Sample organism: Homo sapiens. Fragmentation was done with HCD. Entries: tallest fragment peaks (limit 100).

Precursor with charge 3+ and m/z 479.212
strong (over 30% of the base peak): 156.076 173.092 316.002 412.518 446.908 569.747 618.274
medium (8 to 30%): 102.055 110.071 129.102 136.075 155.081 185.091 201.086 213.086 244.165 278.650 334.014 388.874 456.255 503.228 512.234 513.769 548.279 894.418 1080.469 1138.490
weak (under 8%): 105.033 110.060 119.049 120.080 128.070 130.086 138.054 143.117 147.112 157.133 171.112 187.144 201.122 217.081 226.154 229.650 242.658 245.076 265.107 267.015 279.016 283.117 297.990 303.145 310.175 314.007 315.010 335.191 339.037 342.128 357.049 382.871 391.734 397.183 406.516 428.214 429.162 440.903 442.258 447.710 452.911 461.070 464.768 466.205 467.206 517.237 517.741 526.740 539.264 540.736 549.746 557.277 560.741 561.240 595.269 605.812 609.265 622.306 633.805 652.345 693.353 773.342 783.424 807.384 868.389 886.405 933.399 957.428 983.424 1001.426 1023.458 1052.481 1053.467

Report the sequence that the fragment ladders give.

From precursor m/z 479.212 and charge 3+, the neutral mass comes to 1434.614 Da.

y ions, from the C-terminus, starting at water plus a proton (19.018):
y1 156.076: +137.058 = H
y2 303.145: +147.069 = F
y3 466.205: +163.060 = Y
y4 622.306: +156.101 = R
y5 693.353: +71.047 = A
y6 807.384: +114.031 = N
y7 894.418: +87.034 = S
y8 1023.458: +129.040 = E
y9 1138.490: +115.032 = D
The last y ion falls 297.13 short of MH+, which corresponds to an unresolved gap

Putting the steps together: {297.13}DESNARYFH. This is not a full sequence.

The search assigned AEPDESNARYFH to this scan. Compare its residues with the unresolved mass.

297.13 = AEP (calculated 297.132)
Total: 1434.616 Da calculated, 1434.614 Da from the precursor.

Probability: 99%
Explained peaks: E immonium = 102.055, H immonium = 110.071, F immonium = 120.080, Y immonium = 136.075, y1 = 156.076, a2 = 173.092, b2 = 201.086, y2 = 303.145, int(EPD) = 342.128, y10(3+) = 412.518, int(PDES) = 429.162, y7(2+) = 447.710, y3 = 466.205, y8-H2O(2+) = 503.228, y8(2+) = 512.234, y9-H2O(2+) = 560.741, y9-NH3(2+) = 561.240, y9(2+) = 569.747, y10-H2O(2+) = 609.265, y10(2+) = 618.274, y4 = 622.306, y5 = 693.353, y6 = 807.384, y7 = 894.418, y8 = 1023.458, y9 = 1138.490